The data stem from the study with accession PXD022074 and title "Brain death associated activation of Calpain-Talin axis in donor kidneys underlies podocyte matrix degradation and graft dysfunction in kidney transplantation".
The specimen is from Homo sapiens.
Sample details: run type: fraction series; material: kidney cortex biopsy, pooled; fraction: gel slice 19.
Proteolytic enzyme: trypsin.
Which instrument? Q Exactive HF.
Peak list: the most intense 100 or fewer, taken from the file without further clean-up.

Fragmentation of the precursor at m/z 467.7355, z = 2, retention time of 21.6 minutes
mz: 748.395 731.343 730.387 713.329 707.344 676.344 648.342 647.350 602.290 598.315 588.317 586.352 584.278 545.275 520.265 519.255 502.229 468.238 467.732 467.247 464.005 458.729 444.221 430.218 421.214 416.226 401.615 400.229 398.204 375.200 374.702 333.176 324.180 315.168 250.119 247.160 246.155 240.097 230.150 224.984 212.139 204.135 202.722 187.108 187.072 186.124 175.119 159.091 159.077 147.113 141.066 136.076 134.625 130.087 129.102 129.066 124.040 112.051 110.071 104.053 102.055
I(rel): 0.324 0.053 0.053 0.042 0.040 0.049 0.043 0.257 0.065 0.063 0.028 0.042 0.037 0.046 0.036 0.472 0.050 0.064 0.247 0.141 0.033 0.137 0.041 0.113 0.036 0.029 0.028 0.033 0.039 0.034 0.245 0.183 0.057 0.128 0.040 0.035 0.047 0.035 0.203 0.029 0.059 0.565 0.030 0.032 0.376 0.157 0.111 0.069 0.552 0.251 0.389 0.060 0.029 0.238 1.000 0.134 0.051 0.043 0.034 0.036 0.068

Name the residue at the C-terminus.
That is lysine (K).

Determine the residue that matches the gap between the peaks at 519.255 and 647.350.
Taking the difference yields 128.095, in agreement with lysine (K), residue mass 128.095.

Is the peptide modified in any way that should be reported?
No modifications to list.

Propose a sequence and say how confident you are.
* GETKWEGK (0.99)

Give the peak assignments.
102.06 imm E, 129.10 y1-H2O, 130.09 y1-NH3, 147.11 y1, 159.08 a2, 159.09 imm W, 186.12 y2-H2O, 187.07 b2, 187.11 y2-NH3, 204.14 y2, 212.14 int(TK-H2O), 230.15 int(TK), 315.17 y3-H2O, 324.18 y5 2+, 333.18 y3, 374.70 y6 2+, 375.20 y6 2+ M+1, 398.20 b4-H2O, 416.23 int(TKW), 430.22 y7-H2O 2+, 444.22 int(KWE), 458.73 precursor-H2O 2+, 467.73 precursor 2+, 502.23 y4-NH3, 519.26 y4, 584.28 b5-H2O, 602.29 b5, 647.35 y5, 713.33 b6-H2O, 730.39 y6-H2O, 731.34 b6, 748.40 y6

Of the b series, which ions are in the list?
b2, b5 and b6.

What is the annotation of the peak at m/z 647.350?
Peak at m/z 647.350, assigned y5: the last 5 residues (KWEGK), charge 1+.

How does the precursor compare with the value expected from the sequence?
The m/z should be 467.7351 in theory, so the error is +0.9 ppm.

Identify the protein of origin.
UPF0462 protein C4orf33 (C4orf33, Q8N1A6), residues 110 to 117.